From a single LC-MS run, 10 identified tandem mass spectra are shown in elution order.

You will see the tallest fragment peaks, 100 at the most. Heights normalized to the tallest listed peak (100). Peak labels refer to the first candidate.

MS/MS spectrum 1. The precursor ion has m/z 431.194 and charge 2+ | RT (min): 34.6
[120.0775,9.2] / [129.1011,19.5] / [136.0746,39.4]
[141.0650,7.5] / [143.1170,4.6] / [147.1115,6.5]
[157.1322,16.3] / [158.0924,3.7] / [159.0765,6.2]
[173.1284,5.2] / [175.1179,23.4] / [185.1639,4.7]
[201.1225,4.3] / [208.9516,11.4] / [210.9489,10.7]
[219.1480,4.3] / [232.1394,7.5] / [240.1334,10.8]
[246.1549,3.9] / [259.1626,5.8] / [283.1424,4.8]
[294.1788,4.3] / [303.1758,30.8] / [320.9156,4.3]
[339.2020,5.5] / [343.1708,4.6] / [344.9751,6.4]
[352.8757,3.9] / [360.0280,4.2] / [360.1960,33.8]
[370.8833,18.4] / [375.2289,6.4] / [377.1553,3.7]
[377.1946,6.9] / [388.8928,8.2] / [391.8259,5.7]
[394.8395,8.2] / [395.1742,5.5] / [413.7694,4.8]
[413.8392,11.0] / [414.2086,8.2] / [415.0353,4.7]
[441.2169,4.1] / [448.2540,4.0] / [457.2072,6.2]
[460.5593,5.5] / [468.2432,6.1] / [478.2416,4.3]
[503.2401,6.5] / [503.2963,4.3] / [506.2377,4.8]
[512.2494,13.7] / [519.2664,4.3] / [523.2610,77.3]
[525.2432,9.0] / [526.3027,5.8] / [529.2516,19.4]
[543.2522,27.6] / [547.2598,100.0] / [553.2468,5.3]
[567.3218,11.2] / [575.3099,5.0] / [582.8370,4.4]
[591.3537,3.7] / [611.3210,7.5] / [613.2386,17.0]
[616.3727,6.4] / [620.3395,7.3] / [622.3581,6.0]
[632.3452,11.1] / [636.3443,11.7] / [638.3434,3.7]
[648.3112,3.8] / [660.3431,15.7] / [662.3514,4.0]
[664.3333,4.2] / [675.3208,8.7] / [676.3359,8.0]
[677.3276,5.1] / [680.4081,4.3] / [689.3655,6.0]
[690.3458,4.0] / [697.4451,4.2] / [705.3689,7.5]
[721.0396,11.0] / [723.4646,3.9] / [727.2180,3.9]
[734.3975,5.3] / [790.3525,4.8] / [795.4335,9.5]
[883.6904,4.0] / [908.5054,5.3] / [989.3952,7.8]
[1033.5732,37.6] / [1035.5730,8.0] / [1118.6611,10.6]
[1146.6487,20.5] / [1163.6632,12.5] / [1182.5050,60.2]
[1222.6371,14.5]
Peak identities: y1-H2O (129.10) | immonium Y (136.07) | y1 (147.11) | a2 (159.08) | y2 (294.18) | y3 (441.22) | y4-CH4SO (448.25) | y4 (512.25) | y5-CH4SO (611.32) | y5 (675.32) | y6 (790.35)
Candidates:
1. ADYAM(+15.99)FK | strong
Modifications: oxidation on M5; Monoisotopic mass: 860.3738 Da; Protein match: Fibrinogen gamma chain (FGG, P02679); Neutral mass: 860.373 Da

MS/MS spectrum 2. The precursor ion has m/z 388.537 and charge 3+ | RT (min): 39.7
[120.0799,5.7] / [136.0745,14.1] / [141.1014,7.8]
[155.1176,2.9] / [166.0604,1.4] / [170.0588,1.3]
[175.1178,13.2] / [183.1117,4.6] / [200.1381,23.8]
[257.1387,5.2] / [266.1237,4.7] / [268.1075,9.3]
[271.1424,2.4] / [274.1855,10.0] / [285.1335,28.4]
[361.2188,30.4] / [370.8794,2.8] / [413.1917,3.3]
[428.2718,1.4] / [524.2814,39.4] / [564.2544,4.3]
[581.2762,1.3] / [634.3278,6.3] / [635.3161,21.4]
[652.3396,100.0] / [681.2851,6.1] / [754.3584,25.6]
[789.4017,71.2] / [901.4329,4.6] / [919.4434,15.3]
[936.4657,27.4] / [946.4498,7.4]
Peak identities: immonium F (120.08) | immonium Y (136.07) | y1 (175.12) | a2 (200.14) | internal FH-CO (257.14) | internal HQ (266.12) | y2 (274.19) | internal FH (285.13) | y3 (361.22) | internal FHQ (413.19) | y4 (524.28) | y5-H2O (634.33) | y5-NH3 (635.32) | y5 (652.34) | y6 (789.40) | y7-NH3 (919.44) | y7 (936.47)
Candidates:
1. NIFHQYSVR | very strong
Modifications: none; Monoisotopic mass: 1162.5883 Da; Protein match: Protein S100-A12 (S100A12, P80511); Neutral mass: 1162.589 Da

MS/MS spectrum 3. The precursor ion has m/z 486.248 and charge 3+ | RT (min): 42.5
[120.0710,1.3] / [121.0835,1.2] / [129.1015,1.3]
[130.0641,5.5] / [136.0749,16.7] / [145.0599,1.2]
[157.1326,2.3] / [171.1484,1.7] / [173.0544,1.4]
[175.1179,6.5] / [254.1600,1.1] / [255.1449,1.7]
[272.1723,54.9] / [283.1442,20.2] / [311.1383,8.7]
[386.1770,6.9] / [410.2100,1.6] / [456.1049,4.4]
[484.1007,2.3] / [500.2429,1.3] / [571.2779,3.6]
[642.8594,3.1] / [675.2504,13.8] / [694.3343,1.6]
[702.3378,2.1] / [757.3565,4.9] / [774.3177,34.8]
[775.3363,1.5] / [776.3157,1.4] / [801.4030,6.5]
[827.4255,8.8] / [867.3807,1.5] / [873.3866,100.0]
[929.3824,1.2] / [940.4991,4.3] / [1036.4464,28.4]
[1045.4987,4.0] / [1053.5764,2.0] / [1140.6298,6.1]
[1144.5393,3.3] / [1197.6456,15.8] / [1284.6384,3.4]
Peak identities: a2 (145.06) | b2 (173.05) | y1 (175.12) | y6 (827.43) | y7 (940.50) | y8 (1053.58) | y9 (1140.63) | y10 (1197.65)
Candidates:
1. DGSGSIIPHDFRR | strong
Modifications: none; Monoisotopic mass: 1455.7219 Da; Protein match: Integrin alpha-M (ITGAM, P11215); Neutral mass: 1455.722 Da

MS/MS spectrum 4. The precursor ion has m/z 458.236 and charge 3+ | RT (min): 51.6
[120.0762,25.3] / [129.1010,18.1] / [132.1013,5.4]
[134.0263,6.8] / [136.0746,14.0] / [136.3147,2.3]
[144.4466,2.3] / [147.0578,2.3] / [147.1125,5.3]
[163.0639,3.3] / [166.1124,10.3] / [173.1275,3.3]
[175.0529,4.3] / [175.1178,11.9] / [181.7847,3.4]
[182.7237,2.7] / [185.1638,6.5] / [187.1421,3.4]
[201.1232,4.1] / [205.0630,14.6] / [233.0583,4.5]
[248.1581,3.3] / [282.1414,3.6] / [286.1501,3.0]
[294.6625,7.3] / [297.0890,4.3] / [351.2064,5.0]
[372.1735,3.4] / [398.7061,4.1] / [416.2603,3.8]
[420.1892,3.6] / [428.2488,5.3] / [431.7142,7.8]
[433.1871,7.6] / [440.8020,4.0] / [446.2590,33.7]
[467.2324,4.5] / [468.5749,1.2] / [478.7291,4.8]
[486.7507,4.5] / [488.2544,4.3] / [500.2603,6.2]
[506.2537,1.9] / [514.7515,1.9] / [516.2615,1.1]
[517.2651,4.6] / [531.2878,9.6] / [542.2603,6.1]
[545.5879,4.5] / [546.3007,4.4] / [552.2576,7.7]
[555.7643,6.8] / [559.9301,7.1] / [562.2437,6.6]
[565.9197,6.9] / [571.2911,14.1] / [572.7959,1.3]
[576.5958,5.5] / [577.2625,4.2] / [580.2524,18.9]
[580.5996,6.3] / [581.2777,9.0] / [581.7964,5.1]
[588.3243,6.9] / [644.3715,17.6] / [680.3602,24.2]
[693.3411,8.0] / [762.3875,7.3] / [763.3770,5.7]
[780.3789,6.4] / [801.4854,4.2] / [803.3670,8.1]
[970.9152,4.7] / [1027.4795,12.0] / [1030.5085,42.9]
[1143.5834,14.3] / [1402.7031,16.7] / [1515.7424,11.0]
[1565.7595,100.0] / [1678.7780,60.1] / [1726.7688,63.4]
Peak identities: y1-H2O (129.10) | y1 (147.11) | y2 (248.16) | b2 (286.15) | y4-H2O (428.25) | b3 (433.19) | y4 (446.26) | a4 (552.26) | b4-H2O (562.24) | b4 (580.25) | y6 (680.36) | b5 (693.34) | b6 (780.38)
Candidates:
1. ERM(+15.99)FLSFPTTK | strong
Modifications: oxidation on M3; Monoisotopic mass: 1371.6857 Da; Neutral mass: 1371.686 Da

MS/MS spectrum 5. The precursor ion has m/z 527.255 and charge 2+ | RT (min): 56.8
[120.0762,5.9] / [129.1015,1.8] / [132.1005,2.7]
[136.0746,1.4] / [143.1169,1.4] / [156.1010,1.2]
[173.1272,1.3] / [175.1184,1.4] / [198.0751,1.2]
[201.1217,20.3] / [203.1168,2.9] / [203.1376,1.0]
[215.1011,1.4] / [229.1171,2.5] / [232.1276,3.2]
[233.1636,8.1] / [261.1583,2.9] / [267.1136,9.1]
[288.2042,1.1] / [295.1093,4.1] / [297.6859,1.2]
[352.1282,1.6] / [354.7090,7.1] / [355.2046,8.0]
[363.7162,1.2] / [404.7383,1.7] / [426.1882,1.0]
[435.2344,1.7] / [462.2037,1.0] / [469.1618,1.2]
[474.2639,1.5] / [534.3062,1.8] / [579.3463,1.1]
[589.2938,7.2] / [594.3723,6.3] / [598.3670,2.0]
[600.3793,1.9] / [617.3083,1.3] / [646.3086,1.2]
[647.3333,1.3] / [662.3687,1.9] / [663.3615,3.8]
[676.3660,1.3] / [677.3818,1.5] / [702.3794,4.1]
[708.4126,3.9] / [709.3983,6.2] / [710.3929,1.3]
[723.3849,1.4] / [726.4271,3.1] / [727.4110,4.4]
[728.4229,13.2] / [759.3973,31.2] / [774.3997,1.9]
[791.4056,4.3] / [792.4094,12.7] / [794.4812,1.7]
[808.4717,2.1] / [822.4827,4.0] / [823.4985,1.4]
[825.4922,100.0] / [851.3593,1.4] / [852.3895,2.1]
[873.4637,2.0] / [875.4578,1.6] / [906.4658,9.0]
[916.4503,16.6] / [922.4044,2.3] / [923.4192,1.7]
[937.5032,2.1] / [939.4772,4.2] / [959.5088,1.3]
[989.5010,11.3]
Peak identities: y1 (132.10) | y2 (203.14) | a2 (267.11) | b2 (295.11) | b3 (352.13) | b7²⁺ (426.19) | y4 (474.26) | y5 (589.29) | y6 (702.38) | y7 (759.40) | b7 (851.36) | y8 (906.47) | b8 (922.40)
Candidates:
1. M(+15.99)FGIDRDAI | very strong
Modifications: oxidation on M1; Monoisotopic mass: 1052.4961 Da; Protein match: Transketolase (TKT, P29401); Neutral mass: 1052.495 Da

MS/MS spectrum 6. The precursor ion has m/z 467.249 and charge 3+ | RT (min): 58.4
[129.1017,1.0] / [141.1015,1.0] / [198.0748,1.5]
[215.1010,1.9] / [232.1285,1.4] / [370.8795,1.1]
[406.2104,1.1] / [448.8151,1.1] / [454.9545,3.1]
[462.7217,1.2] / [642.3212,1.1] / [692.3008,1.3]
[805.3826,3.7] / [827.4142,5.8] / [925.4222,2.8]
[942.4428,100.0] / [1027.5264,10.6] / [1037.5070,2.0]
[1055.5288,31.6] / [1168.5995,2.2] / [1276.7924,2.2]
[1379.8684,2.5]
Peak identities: y2-NH3 (215.10) | y2 (232.13) | b7-H2O²⁺ (462.72) | b6 (827.41) | b7-NH3 (925.42) | b7 (942.44) | a8 (1027.53) | b8-H2O (1037.51) | b8 (1055.53) | b9 (1168.60)
Candidates:
1. HLREYQDLLNV | strong
Modifications: none; Monoisotopic mass: 1398.7256 Da; Neutral mass: 1398.725 Da

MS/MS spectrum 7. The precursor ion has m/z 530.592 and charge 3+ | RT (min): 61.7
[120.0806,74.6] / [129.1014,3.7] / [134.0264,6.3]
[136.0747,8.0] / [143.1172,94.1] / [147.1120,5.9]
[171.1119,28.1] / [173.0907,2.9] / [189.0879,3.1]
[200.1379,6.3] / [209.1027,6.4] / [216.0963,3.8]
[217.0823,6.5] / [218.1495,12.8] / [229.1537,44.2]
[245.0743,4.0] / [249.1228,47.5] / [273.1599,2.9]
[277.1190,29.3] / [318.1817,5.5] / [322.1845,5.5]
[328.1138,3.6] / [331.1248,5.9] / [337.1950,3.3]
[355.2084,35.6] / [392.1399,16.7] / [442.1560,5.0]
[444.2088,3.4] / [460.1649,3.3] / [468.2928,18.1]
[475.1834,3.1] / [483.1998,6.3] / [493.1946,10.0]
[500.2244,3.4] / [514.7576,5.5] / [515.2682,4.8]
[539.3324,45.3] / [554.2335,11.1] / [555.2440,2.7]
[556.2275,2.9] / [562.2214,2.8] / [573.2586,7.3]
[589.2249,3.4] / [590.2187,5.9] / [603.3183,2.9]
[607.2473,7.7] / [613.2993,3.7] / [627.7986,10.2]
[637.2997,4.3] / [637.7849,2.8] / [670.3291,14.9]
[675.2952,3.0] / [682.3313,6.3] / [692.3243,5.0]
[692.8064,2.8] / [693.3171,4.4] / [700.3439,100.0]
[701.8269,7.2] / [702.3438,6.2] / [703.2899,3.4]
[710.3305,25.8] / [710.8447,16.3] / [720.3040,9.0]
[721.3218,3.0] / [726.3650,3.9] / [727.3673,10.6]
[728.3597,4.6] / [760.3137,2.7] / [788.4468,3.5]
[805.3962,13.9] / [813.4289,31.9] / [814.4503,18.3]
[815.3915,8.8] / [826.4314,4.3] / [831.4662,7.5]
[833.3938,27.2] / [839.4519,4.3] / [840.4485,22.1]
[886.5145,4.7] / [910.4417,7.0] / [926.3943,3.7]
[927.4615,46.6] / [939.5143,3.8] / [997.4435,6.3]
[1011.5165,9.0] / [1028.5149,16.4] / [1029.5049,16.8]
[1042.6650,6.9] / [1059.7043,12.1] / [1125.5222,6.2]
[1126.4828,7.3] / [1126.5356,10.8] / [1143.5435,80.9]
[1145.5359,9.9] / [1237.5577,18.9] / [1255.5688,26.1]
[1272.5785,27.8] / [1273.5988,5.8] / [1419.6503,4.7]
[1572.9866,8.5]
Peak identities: immonium F (120.08) | y1-H2O (129.10) | a2 (143.12) | y1 (147.11) | b2 (171.11) | internal DT-CO (189.09) | y2-H2O (200.14) | internal HA (209.10) | internal TN (216.10) | internal DT (217.08) | y2 (218.15) | internal ED (245.07) | internal FE-CO (249.12) | internal FE (277.12) | b3 (318.18) | internal AIH (322.18) | internal DTN (331.12) | y3-H2O (337.20) | y3 (355.21) | internal DTNL (444.21) | internal EDTN (460.16) | y4 (468.29) | internal C[+58.0055]AIH (483.20) | internal FEDT (493.19) | y9²⁺ (514.76) | y5 (539.33) | y11-H2O²⁺ (627.80) | y6 (700.34) | y12-NH3²⁺ (701.83) | y12²⁺ (710.33) | b7-NH3 (760.31) | y7 (813.43) | y8-NH3 (910.44) | y8 (927.46) | y9 (1028.51) | y10-H2O (1125.52) | y10-NH3 (1126.54) | y10 (1143.54) | y11-NH3 (1255.57) | y11 (1272.58) | y12 (1419.65)
Candidates:
1. GLFEDTNLC[+58.0055]AIHAK | strong
Neutral mass: 1588.754 Da

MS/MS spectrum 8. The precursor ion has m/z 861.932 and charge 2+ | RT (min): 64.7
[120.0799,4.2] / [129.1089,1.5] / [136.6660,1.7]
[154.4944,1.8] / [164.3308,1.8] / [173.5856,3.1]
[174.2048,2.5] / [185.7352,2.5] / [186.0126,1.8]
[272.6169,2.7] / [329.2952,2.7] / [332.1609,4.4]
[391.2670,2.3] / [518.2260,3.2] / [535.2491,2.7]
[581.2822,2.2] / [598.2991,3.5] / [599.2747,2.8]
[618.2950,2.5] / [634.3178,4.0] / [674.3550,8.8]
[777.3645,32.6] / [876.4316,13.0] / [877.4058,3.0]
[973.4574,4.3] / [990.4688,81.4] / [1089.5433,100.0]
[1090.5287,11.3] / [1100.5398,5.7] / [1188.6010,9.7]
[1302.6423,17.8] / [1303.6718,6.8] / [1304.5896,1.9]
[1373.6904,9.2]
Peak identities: immonium F (120.08) | b3-H2O (332.16) | b5-NH3 (518.23) | b5 (535.25) | b6 (634.32) | y6 (674.36) | y7 (777.36) | y8 (876.43) | y9 (990.47) | y10 (1089.54) | y11 (1188.60) | y12 (1302.64) | y13 (1373.69)
Candidates:
1. TTFANVVNVCGNQSIR | strong
Protein match: Eosinophil cationic protein (RNASE3, P12724); Neutral mass: 1721.849 Da

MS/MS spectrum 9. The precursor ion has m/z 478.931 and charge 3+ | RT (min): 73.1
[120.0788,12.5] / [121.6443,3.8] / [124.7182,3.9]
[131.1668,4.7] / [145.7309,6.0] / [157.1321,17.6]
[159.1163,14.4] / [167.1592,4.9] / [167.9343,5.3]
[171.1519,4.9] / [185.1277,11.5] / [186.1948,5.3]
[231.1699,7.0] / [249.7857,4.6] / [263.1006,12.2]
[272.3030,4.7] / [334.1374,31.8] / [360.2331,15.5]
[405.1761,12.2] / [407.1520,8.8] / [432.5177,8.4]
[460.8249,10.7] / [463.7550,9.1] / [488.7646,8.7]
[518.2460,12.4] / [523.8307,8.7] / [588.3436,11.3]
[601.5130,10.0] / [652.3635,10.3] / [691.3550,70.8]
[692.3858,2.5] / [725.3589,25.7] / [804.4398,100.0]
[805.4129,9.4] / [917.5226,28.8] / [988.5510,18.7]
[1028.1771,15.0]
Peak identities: immonium F (120.08) | a2 (157.13) | b2 (185.13) | internal DF (263.10) | internal ADF (334.14) | y3 (360.23) | internal ADFA (405.18) | y5 (588.34) | y6 (691.36) | y7 (804.44) | y8 (917.52) | y9 (988.55)
Candidates:
1. LADFALLCLDGKR | strong
Protein match: Lactotransferrin (LTF, P02788); Neutral mass: 1433.771 Da

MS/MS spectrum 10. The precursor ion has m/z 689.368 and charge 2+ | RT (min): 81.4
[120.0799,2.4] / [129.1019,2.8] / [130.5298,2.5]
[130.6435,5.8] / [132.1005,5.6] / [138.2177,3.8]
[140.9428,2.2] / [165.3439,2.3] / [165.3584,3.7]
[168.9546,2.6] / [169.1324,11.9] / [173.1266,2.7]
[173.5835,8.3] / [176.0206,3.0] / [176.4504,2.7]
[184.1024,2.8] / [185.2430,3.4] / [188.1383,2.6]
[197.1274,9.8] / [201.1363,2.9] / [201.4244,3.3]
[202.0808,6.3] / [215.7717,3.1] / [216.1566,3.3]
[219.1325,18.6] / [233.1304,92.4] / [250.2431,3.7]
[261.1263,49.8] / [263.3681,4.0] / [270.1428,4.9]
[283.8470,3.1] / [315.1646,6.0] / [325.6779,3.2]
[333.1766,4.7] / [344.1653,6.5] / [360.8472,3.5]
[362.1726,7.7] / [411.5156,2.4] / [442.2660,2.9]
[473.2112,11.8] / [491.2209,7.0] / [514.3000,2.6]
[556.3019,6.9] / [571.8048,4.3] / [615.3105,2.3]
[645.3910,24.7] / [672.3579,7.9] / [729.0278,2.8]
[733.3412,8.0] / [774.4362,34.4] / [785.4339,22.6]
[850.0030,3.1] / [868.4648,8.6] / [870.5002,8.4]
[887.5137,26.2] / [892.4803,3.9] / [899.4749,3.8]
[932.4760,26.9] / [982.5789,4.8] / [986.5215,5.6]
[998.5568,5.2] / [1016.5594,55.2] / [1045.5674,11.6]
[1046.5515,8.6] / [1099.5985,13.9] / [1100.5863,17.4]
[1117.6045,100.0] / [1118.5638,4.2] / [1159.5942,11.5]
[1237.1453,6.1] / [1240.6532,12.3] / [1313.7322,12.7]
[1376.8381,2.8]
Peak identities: y1 (132.10) | b2-CH4SO (197.13) | internal NS (202.08) | y2 (219.13) | a2 (233.13) | b2 (261.13) | y3-H2O (315.16) | y3 (333.18) | b3-H2O (344.17) | b3 (362.17) | internal LEKA (442.27) | b4-H2O (473.21) | b4 (491.22) | b11-NH3²⁺ (615.31) | y6 (645.39) | b6 (733.34) | y7 (774.44) | y8-NH3 (870.50) | y8 (887.51) | b8 (932.48) | y9-H2O (998.56) | y9 (1016.56) | b9 (1045.57) | y10-H2O (1099.60) | y10-NH3 (1100.59) | y10 (1117.60) | b10 (1159.59)
Candidates:
1. M(+15.99)LTELEKALNSI | very strong
Modifications: oxidation on M1; Monoisotopic mass: 1376.7221 Da; Protein match: Protein S100-A8 (S100A8, P05109); Neutral mass: 1376.721 Da

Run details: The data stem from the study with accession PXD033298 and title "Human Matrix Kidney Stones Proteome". Taxon: Homo sapiens. Recorded for this sample: material: kidney matrix stone; clinical group: nephrolithiasis; extract: guanidine HCl/EDTA protein extract, tryptic digest. Protease: trypsin. The mass spectrometer used for acquisition was Orbitrap Fusion.